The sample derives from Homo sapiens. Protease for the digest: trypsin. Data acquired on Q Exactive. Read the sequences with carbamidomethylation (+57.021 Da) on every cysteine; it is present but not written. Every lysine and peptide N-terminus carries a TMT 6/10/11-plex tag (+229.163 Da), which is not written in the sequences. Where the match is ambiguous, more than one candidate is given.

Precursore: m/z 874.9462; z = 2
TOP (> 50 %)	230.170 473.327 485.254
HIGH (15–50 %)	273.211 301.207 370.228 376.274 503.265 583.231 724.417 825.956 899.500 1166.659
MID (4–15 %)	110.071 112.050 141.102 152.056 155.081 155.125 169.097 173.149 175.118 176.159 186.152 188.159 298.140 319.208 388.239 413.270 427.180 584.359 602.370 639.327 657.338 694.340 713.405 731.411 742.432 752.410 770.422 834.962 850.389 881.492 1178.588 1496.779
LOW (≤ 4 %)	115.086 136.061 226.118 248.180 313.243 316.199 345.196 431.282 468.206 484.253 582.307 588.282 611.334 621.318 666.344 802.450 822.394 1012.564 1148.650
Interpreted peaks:
  141.10 int(PA-CO)
  155.08 int(PG)
  169.10 int(PA)
  230.17 cleaved tag
  273.21 a1+
  298.14 int(PAE)
  301.21 b1+
  370.23 b2-H3PO4+
  376.27 y1+
  427.18 int(PAEE)
  468.21 b2+
  473.33 y2+
  485.25 b3-H3PO4+
  582.31 b4-H3PO4+
  583.23 b3+
  584.36 y3-H2O+
  602.37 y3+
  639.33 b5-H3PO4+
  713.41 y4-H2O+
  731.41 y4+
  752.41 b6-H3PO4+
  802.45 y5+
  822.39 a6+
  825.96 prec-H3PO4++
  850.39 b6+
  881.49 y6-H2O+
  899.50 y6+
  1148.65 y9-H2O+
  1166.66 y9+
  1178.59 b10-H3PO4+
Match: AS(ph)DPGLPAEEPK - 0.99
PTMs: phosphorylation on S2 | Chemical formula: C68[13C]8H124N15[15N]2O27P | Calculated monoisotopic mass: 1747.8799 Da | Intensity explained: 72% | Backbone bonds with an ion: 9 of 11 | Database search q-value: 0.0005 | Protein match: Multifunctional protein CAD (CAD, P27708) | Location: 1858-1869 | Precursor neutral mass: 1747.878 Da